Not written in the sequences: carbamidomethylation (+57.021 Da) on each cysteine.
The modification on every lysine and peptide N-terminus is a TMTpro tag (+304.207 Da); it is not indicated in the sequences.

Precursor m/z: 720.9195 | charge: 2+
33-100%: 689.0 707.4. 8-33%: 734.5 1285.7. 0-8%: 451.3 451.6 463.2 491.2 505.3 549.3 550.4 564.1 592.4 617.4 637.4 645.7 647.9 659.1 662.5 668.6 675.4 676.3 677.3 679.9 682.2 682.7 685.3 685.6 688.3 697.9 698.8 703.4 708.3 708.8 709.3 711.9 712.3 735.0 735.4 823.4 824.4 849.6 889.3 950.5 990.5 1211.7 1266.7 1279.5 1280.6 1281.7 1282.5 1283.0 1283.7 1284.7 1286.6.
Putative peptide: WTDPSVK
Posterior probability: 99%
Also possible: none
Molecular formula: C54[13C]14H107N11[15N]4O18 | Precursor mass error: -1.7 ppm | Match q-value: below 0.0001 | Source protein: Alpha-glucosides-binding periplasmic protein AglE (KY5_3136, A0A291Q9P4) | Taxon: Streptomyces formicae | Observed mass: 1439.824 Da | Order not shown by the fragments: P4-S5
Annotated peaks:
451.3 y1
491.2 b1
550.4 y2
592.4 b2
707.4 b3
708.3 b3 isotope
711.9 precursor-18^2+
734.5 y4
849.6 y5
950.5 y6
990.5 b6

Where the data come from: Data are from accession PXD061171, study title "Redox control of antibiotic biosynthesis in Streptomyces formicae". Sampled organism(s): Streptomyces formicae. Sample conditions: material: whole-cell biomass; medium: SFM agar; time: 5 days growth. The proteins underwent trypsin digestion. Instrument: Orbitrap Eclipse, CID. Fragment masses are of low resolution, good to about 0.5 m/z.